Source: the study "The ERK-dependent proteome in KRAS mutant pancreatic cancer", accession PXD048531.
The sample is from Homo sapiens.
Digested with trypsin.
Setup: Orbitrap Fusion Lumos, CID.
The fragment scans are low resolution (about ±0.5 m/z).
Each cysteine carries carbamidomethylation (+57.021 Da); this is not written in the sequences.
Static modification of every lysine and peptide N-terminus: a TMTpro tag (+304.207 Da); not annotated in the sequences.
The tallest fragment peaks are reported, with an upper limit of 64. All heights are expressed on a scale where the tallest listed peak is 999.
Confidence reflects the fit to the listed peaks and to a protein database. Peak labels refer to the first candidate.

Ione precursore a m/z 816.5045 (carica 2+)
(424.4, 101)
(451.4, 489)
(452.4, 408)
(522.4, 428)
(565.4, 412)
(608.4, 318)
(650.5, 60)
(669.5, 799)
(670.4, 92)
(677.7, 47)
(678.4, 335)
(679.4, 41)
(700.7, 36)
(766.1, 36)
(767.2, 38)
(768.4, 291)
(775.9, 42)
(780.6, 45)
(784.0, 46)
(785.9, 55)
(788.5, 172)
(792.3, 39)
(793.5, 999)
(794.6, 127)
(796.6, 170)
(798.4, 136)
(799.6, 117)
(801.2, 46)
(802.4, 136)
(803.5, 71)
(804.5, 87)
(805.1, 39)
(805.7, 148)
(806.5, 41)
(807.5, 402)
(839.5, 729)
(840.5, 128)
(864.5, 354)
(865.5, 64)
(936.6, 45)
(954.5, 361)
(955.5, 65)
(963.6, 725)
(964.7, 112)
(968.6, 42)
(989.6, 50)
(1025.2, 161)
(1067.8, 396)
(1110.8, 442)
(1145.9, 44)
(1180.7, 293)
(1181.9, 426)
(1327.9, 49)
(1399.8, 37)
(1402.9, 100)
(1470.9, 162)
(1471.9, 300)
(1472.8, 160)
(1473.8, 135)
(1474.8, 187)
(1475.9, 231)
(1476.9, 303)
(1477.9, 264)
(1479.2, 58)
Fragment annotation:
424.4  a(1)
451.4  y(1)
522.4  y(2)
565.4  b(2)
650.5  a(3)
669.5  y(3)
670.4  y(3) M+1
678.4  b(3)
679.4  b(3) M+1
768.4  y(4)
793.5  b(4)
794.6  b(4) M+1
807.5  prec-H2O^2
839.5  y(5)
840.5  y(5) M+1
864.5  b(5)
865.5  b(5) M+1
936.6  y(6)-H2O
954.5  y(6)
955.5  y(6) M+1
963.6  b(6)
964.7  b(6) M+1
1067.8  y(7)
1110.8  b(7)
1180.7  y(8)
1181.9  b(8)
Peptide: FLLDAVFAK, almost certain
PTMs: only the fixed ones
Formula: C67[13C]14H128N12[15N]4O18
Error: +0.1 ppm
Share of listed intensity explained: 66%
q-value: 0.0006
Protein's organism: Homo sapiens
Observed mass: 1630.994 Da
Stretches of unproven order: none